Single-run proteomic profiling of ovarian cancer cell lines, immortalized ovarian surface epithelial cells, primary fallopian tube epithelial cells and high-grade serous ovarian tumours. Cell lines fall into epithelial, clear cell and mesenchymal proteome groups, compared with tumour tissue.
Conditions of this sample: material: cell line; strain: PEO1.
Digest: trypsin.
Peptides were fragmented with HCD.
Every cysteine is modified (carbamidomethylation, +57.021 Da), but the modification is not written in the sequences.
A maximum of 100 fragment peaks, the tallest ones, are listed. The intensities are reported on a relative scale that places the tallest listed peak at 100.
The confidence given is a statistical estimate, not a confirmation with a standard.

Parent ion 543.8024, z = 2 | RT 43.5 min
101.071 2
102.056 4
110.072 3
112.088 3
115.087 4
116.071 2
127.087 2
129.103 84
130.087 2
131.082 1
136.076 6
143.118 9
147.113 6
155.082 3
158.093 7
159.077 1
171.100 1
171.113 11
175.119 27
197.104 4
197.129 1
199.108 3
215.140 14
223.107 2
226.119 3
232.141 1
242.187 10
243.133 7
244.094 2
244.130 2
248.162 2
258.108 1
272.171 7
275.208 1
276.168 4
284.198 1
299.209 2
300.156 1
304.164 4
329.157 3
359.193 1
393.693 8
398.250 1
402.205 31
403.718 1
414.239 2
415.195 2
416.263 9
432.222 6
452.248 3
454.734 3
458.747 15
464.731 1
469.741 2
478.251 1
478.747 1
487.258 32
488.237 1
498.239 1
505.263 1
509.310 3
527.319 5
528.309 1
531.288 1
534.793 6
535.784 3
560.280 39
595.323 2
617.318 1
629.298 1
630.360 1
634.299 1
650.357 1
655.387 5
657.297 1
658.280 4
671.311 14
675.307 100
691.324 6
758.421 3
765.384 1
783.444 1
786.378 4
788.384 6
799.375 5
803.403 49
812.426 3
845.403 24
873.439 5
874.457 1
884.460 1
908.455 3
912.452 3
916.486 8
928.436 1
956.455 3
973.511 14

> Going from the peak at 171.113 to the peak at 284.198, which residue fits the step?
Delta = 113.085; match: leucine or isoleucine (L/I) (residue mass 113.084).

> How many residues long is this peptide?
Residue count: 9.

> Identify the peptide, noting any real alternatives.
LGLKDQQER [probable]

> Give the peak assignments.
101.071  Q immonium
102.056  E immonium
112.088  R-NH3 immonium
143.118  a2
158.093  y1-NH3
171.113  b2
175.119  y1
242.187  int. LK
244.094  int. DQ
244.130  int. KD
258.108  int. QE
284.198  b3
299.209  int. GLK
304.164  y2
393.693  y6-NH3²⁺
402.205  y6²⁺
414.239  int. GLKD
415.195  y3-NH3
432.222  y3
458.747  y7²⁺
478.251  y8-H2O²⁺
478.747  y8-NH3²⁺
487.258  y8²⁺
509.310  b5-H2O
527.319  b5
534.793  parent-H2O²⁺
560.280  y4
657.297  y5-H2O
658.280  y5-NH3
675.307  y5
783.444  b7
786.378  y6-NH3
803.403  y6
916.486  y7
973.511  y8

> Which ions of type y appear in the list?
y1, y2, y3, y4, y5, y6, y7 and y8.

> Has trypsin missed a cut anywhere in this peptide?
The missed-cleavage count is 1, with no cut after K4.